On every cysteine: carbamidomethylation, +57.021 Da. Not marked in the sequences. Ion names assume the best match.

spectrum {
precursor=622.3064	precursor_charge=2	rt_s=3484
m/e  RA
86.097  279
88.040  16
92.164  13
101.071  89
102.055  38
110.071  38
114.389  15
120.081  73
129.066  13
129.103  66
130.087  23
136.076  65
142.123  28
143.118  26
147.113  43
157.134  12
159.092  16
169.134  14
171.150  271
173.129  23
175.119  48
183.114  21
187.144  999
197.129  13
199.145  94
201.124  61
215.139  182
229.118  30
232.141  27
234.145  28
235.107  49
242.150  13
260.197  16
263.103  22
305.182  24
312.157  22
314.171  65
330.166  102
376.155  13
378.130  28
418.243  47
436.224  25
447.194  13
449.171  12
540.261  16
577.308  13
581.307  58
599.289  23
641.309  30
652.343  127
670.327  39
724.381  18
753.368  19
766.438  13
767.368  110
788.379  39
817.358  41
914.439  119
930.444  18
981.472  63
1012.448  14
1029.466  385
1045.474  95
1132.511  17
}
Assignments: [(175.12, "y1 +R"), (232.14, "y2 +G"), (418.24, "y4 +SV"), (581.31, "y5 +Y"), (652.34, "y6 +A"), (767.37, "y7 +D"), (914.44, "y8 +F"), (1029.47, "y9 +D"), (215.14, "b2 +TI"), (330.17, "b3 +D"), (197.13, "b2-H2O"), (312.16, "b3-H2O"), (187.14, "a2"), (201.12, "internal ID-CO"), (229.12, "internal ID"), (235.11, "internal AY"), (263.10, "internal DF"), (378.13, "internal DFD"), (449.17, "internal DFDA"), (86.10, "L/I immonium"), (88.04, "D immonium"), (120.08, "F immonium"), (136.08, "Y immonium")]
Ranked matches:
1. TIDFDAYSVGR - 0.99
PTMs: none
Precursor error: +8.2 ppm
Intensity explained: 66%
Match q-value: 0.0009
Source protein: Dihydropyrimidinase-related protein 1 (Crmp1, Q6P1J1)
Position in protein: 47-57
Stretches of unproven order: T1-I2, S8-V9

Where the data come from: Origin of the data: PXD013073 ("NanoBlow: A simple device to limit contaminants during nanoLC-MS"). Source organism: Mus musculus. Sample details: material: brain tryptic digest; dose: 100 ng peptide injected. The enzyme used for digestion was trypsin. The fragmentation method was HCD, and the measurements were made on Q Exactive.